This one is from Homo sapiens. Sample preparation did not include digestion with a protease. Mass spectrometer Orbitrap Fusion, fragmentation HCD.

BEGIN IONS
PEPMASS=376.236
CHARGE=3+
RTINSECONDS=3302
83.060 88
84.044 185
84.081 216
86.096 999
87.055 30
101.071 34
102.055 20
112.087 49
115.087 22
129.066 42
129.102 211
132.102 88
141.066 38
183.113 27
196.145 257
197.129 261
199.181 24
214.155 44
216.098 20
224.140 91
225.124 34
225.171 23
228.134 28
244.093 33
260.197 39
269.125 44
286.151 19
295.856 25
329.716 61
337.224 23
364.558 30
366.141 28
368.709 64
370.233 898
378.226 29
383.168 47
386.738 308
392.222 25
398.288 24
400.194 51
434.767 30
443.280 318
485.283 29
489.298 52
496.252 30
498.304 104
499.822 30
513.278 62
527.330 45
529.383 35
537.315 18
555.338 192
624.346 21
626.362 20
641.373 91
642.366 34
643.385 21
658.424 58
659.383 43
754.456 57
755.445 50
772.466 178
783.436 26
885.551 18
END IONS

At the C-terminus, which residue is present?
That is leucine or isoleucine (L/I).

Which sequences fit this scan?
QLLNERIKL (confidence 99%)

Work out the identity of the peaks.
86.096 [immonium L/I], 370.233 [precursor-H2O(3+)], 443.280 [y7(2+)], 386.738 [y6(2+)], 84.081 [immonium K-NH3], 84.044 [immonium E-H2O], 772.466 [y6], 498.304 [b8(2+)], 224.140 [b2-H2O], 132.102 [y1], 368.709 [b6-H2O(2+)], 513.278 [int(LNER)], 329.716 [y5(2+)], 658.424 [y5], 754.456 [y6-H2O], 489.298 [b8-H2O(2+)], 400.194 [int(NER)], 755.445 [y6-NH3], 112.087 [immonium R-NH3], 527.330 [int(ERIK)], 214.155 [a2], 260.197 [y2], 529.383 [y4], 225.124 [b2-NH3], 101.071 [a1], 244.093 [int(NE)], 434.767 [y7-NH3(2+)], 499.822 [y8(2+)], 87.055 [immonium N], 378.226 [y6-NH3(2+)], 228.134 [int(LN)], 295.856 [y7(3+)], 398.288 [int(RIK)], 337.224 [b3-H2O], 102.055 [immonium E], 216.098 [int(NE-CO)], 286.151 [int(ER)], 885.551 [y7]